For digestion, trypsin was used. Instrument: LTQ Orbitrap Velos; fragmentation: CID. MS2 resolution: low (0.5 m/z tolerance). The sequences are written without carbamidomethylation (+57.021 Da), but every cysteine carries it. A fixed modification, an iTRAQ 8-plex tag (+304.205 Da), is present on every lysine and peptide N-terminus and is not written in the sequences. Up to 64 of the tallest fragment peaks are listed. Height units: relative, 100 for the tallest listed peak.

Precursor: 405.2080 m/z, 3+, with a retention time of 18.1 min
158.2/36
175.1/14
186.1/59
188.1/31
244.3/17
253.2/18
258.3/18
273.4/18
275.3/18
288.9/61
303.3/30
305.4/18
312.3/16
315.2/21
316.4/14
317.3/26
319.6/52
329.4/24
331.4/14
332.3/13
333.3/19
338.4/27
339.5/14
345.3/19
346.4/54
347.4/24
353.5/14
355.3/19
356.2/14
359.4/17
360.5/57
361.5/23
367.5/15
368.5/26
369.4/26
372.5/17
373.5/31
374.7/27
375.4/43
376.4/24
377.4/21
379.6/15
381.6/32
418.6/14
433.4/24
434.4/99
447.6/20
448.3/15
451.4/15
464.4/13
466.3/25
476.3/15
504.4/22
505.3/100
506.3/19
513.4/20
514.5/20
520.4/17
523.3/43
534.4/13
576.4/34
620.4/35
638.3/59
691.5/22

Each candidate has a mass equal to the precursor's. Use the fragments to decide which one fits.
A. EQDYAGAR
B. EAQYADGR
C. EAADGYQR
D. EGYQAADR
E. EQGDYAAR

Best fit: C

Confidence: 0.99
Identified fragments: 175.1: y1, 303.3: y2, 466.3: y3, 523.3: y4, 638.3: y5, 319.6: y5^2+, 355.3: y6^2+, 434.4: b1, 505.3: b2, 576.4: b3, 691.5: b4, 346.4: b4^2+, 520.4: b7^2+, 506.3: b2 isotope